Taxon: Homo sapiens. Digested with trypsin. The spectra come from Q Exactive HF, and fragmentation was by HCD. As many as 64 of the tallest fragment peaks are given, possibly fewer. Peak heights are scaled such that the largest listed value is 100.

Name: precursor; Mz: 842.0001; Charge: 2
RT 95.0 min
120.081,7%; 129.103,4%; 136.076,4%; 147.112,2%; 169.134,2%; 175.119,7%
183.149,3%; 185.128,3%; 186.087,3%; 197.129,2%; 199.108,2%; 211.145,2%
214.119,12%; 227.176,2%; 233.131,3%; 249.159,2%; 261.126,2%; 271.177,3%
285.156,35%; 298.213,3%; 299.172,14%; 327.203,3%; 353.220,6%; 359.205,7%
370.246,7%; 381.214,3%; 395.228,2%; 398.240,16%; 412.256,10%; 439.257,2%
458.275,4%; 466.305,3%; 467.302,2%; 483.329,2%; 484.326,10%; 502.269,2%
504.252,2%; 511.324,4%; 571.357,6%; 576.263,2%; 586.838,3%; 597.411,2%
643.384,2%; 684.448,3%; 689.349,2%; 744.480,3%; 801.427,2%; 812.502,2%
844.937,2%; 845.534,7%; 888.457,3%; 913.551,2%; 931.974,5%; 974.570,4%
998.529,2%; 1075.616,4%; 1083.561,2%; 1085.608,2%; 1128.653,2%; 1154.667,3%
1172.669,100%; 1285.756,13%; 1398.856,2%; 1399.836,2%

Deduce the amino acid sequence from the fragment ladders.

Given a precursor m/z of 842.0001 and a charge of 2+, the neutral mass equals 1681.986 Da.

The y ladder begins at 19.018 (water plus a proton) and is read from the C-terminus:
y1 175.119: +156.101 = R
y? 484.326: +309.207 = a gap, left open
y? 597.411: +113.085 = L/I
y? 744.480: +147.069 = F
y? 845.534: +101.054 = T
y? 974.570: +129.036 = E
y? 1075.616: +101.046 = T
y? 1172.669: +97.053 = P
y? 1285.756: +113.087 = L/I
Final y -> MH+: 397.24 = a gap, left open

From a start of one proton (1.007), the b ions read from the N-terminal end:
b2 214.119: +213.112 = possibly G + R, or N + V (order not shown)
b3 285.156: +71.037 = A
b4 398.240: +113.084 = L/I
b5 511.324: +113.084 = L/I

What the steps support is [213.112]ALLPTETFL[309.207]R; they leave the rest open. Mass does not tell L from I, so L stands for either.

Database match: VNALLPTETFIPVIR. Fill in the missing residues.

- VN: calculated 213.111, observed 213.112
- PVI: calculated 309.205, observed 309.207
Peptide mass: 1681.977 Da (calculated).

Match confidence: 0.99
Peaks accounted for: {"120.081": "imm F", "169.134": "int(PV-28)", "175.119": "y1", "183.149": "int(LP-28)", "185.128": "int(AL)", "186.087": "int(NA)", "197.129": "int(PV)", "199.108": "int(PT)", "211.145": "int(LP)", "214.119": "b2", "227.176": "int(LL)", "271.177": "y2-17", "285.156": "b3", "298.213": "int(ALL)", "299.172": "int(NAL)", "370.246": "y3-17", "381.214": "b4-17", "398.240": "b4", "412.256": "int(NALL)", "467.302": "y4-17", "483.329": "a5", "484.326": "y4", "511.324": "b5", "586.838": "y10^2+", "597.411": "y5", "643.384": "y11^2+", "689.349": "int(PTETFI)", "744.480": "y6", "845.534": "y7", "974.570": "y8", "1075.616": "y9", "1154.667": "y10-18", "1172.669": "y10", "1285.756": "y11"}